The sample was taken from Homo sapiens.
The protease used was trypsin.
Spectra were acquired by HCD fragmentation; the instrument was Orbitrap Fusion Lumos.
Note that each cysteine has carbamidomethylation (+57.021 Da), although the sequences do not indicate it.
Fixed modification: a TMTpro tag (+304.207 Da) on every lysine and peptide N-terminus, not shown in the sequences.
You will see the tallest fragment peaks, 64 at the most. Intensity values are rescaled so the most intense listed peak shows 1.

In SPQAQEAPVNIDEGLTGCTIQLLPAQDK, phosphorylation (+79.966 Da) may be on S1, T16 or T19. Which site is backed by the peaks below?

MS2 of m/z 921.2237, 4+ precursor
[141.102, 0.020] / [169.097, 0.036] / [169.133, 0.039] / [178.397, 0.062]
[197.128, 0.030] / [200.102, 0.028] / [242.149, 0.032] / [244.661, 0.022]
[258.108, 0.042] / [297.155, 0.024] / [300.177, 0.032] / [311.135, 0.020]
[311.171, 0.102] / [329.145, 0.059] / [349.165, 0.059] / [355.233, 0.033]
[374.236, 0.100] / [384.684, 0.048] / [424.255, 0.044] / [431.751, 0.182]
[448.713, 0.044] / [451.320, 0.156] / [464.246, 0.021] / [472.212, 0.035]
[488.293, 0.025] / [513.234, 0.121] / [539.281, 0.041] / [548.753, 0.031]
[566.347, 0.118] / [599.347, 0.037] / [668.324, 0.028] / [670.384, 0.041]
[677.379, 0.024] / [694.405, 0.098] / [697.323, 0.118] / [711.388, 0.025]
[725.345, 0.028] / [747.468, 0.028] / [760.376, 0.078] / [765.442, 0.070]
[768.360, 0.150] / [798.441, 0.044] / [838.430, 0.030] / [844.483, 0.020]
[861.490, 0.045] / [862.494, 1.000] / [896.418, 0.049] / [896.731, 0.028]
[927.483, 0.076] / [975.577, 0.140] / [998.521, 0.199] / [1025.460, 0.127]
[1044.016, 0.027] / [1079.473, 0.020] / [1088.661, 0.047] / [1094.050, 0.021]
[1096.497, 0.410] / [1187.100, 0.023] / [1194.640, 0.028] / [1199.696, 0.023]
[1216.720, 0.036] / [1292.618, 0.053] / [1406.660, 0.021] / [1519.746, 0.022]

The ions b4 at 768.360, b6 at 1025.460 and b7 at 1096.497 fit S1 and not T16. Modification at S1 explains b4 at 768.360, b6 at 1025.460 and b7 at 1096.497; modification at T19 does not. Site = S1; peptide = S(ph)PQAQEAPVNIDEGLTGCTIQLLPAQDK.

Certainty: near certain, 99%
What each peak is: 141.102 is int AP-CO | 169.097 is int AP | 169.133 is int PV-CO | 197.128 is int PV | 200.102 is int QA | 242.149 is int IQ | 258.108 is int QE | 297.155 is int PQA | 311.135 is int AQE-H2O | 311.171 is int PVN | 329.145 is int AQE | 355.233 is int IQL | 424.255 is int PVNI | 431.751 is y5++ | 451.320 is y1 | 472.212 is b1 | 488.293 is y6++ | 539.281 is int PVNID | 566.347 is y2 | 599.347 is b3-H3PO4 | 668.324 is int PVNIDE | 670.384 is b4-H3PO4 | 677.379 is y3-NH3 | 694.405 is y3 | 697.323 is b3 | 765.442 is y4 | 768.360 is b4 | 798.441 is b5-H3PO4 | 844.483 is y5-H2O | 862.494 is y5 | 896.418 is b5 | 896.731 is precursor-H3PO4++++ | 927.483 is b6-H3PO4 | 975.577 is y6 | 998.521 is b7-H3PO4 | 1025.460 is b6 | 1079.473 is b7-NH3 | 1088.661 is y7 | 1096.497 is b7 | 1194.640 is b9-H3PO4 | 1199.696 is y8-NH3 | 1216.720 is y8 | 1292.618 is b9 | 1406.660 is b10 | 1519.746 is b11